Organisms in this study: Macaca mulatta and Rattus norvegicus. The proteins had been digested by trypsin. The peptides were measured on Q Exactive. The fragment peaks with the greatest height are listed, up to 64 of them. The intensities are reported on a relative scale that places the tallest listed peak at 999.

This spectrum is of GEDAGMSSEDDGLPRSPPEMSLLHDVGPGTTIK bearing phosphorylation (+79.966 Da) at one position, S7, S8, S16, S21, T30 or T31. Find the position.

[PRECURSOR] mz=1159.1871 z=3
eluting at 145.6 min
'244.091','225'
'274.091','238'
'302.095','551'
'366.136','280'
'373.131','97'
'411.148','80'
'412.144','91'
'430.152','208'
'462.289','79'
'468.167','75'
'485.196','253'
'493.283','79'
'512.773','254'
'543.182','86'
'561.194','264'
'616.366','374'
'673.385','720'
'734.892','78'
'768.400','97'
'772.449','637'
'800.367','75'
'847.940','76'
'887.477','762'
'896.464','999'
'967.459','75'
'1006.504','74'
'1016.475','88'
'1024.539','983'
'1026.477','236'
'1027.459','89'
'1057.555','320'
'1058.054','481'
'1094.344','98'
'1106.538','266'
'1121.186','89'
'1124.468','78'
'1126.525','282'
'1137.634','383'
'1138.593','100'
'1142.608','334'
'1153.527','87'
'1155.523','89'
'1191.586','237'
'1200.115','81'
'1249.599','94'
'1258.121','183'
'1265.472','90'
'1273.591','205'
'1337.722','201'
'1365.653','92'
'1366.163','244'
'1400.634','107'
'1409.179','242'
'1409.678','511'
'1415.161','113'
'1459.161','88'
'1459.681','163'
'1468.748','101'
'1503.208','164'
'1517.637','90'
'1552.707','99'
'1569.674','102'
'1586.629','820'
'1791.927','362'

The site is S16: GEDAGMSSEDDGLPRS(+79.97)PPEMSLLHDVGPGTTIK. The assignment to S16 agrees with y17 2+ at 896.464, y13 at 1337.722 and y17 at 1791.927, while the assignment to S21 does not. b11 at 1094.344, y20 2+ at 1106.538 and y22 2+ at 1191.586 can be explained by S16 but not by S8. Ion(s) b11 at 1094.344, y20 2+ at 1106.538 and y22 2+ at 1191.586: match for S16, no match for S7.

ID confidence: 99%
Interpreted peaks: y4 (462.289), y6 (616.366), y7 (673.385), y8 (772.449), y9 (887.477), y10 (1024.539), y10 2+ (512.773), y11 (1137.634), y13 (1337.722), y14 (1468.748), y14 2+ (734.892), y16 2+ (847.940), y17 (1791.927), y17 2+ (896.464), y20 2+ (1106.538), y22 2+ (1191.586), b3 (302.095), b4 (373.131), b5 (430.152), b6 (561.194), b11 (1094.344), b15 (1517.637), y20-H3PO4 2+ (1057.555), y22-H3PO4 2+ (1142.608), y23-H3PO4 2+ (1200.115), y26-H3PO4 2+ (1365.653), y27-H3PO4 2+ (1409.179), y29-H3PO4 2+ (1503.208), b5-H2O (412.144), b6-H2O (543.182), b16-H3PO4 (1586.629), parent-H3PO4 3+ (1126.525), int. DAG (244.091), y20-H3PO4 2+ iso1 (1058.054), y26-H3PO4 2+ iso1 (1366.163), y27-H3PO4 2+ iso1 (1409.678)